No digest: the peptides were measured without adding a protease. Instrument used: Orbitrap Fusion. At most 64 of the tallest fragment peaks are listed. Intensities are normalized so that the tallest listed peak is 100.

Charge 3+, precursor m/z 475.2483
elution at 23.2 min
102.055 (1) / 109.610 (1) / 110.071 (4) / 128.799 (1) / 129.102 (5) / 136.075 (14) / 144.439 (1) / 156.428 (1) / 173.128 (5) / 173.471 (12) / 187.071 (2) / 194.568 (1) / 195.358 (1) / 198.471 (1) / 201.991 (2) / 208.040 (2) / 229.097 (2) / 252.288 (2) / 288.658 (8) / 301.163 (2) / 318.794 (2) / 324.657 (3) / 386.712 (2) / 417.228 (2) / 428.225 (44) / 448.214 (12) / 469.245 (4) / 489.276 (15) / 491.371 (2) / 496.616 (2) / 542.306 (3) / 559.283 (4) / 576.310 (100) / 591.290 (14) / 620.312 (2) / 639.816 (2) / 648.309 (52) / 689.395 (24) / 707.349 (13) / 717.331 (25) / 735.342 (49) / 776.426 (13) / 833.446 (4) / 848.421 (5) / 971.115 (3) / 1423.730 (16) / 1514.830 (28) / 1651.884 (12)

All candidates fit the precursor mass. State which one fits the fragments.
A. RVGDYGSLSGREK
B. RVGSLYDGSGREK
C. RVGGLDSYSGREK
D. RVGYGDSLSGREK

Answer: A
b and y ions that find a matching peak: 13 for A, 4 for B, 4 for C and 9 for D.

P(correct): 99%
Annotation: y5 576.310 | b6 648.309 | b7 735.342 | b4 428.225 | b7-H2O 717.331 | y6 689.395 | precursor 1423.730 | y4 489.276 | Imm-Y 136.075 | b5 591.290 | a7 707.349 | y7 776.426 | y5++ 288.658 | b8 848.421 | y1-H2O 129.102 | y8 833.446 | y5-NH3 559.283 | precursor-H2O+++ 469.245 | b6++ 324.657 | a6 620.312 | int. SGR 301.163 | y8++ 417.228 | Imm-E 102.055